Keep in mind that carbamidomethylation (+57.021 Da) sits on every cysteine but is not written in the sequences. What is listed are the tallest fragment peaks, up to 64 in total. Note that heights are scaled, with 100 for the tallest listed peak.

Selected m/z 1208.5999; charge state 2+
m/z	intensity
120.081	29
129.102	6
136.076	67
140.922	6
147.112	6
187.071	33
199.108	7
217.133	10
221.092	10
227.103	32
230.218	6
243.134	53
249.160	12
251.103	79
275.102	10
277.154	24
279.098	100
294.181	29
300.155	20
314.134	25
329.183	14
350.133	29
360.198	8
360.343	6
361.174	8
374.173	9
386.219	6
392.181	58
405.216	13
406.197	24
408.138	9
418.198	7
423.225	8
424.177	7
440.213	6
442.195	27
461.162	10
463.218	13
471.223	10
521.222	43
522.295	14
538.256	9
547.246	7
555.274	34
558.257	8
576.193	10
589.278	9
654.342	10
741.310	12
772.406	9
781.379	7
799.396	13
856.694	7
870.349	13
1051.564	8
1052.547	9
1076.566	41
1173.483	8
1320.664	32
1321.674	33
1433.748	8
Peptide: DYLEYGEILPFPESQLVEFK 99%
Modified residues: none
Molecular formula: C115H166N22O35
Precursor mass error: -1.4 ppm
Share of listed intensity explained: 82%
Protein: Schlafen family member 11 (SLFN11, Q7Z7L1)
Location: 197-216
Species: Homo sapiens
Observed mass: 2415.185 Da
Peak assignments: 279.098 [b2], 251.103 [a2], 136.076 [imm(Y)], 392.181 [b3], 243.134 [internal-LE], 521.222 [b4], 1076.566 [y9], 555.274 [internal-PESQL], 1321.674 [y11+i], 187.071 [internal-GE], 1320.664 [y11], 227.103 [internal-PE], 350.133 [internal-EYG], 120.081 [imm(F)], 294.181 [y2], 442.195 [internal-PESQ], 314.134 [internal-PES], 277.154 [y2-NH3], 406.197 [y3-NH3], 300.155 [internal-GEI], 329.183 [internal-SQL], 522.295 [y4], 870.349 [b7], 463.218 [internal-LEYG], 405.216 [y3-H2O], 741.310 [b6], 654.342 [internal-PESQLV], 221.092 [internal-YG], 471.223 [internal-PFPE], 374.173 [b3-H2O], 558.257 [internal-PFPES], 423.225 [y3], 1433.748 [y12], 199.108 [internal-PE-CO], 129.102 [y1-H2O], 147.112 [y1]

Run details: The sample originates from Homo sapiens. The sample: strain: primary human umbilical vein endothelial cells (HUVEC); material: cells; extract: nuclear protein fraction; treatment: untreated control; method: Q Exactive, data-dependent label-free. Protein digestion was performed with trypsin. Fragmentation was carried out by HCD.